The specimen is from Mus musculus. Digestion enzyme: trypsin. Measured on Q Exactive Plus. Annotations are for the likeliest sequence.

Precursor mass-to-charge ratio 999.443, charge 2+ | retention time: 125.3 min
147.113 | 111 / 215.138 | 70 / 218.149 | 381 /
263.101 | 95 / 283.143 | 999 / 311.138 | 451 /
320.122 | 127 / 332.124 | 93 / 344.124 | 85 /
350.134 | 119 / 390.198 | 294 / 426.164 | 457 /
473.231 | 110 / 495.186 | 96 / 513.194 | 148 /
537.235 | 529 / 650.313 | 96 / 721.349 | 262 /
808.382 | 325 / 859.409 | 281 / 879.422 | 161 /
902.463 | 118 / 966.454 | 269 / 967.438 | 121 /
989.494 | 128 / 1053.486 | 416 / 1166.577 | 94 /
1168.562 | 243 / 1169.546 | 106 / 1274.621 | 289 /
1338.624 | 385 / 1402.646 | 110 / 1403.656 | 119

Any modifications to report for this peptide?
Yes. To be listed: oxidation on M15 and deamidation on N17.

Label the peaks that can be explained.
y1 +K 147.113; y2 +A 218.149; y4 +GN(deam) 390.198; y5 +M(ox) 537.235; y6 +I 650.313; y7 +A 721.349; y8 +S 808.382; y9 +A 879.422; y10 +S 966.454; y11 +S 1053.486; y12 +L 1166.577; y14 +GD 1338.624; b2 +YF 311.138; b3 +D 426.164; b4 +S 513.194; y5-CH4SO 473.231; y11-CH4SO 989.494; y14-CH4SO 1274.621; b4-H2O 495.186; a2 283.143; p-CH4SO^2+ 967.438; int(FD) 263.101; int(FGD) 320.122; int(FDS-H2O) 332.124; int(FDS) 350.134

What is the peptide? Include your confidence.
YFDSFGDLSSASAIM(ox)GN(deam)AK (0.99)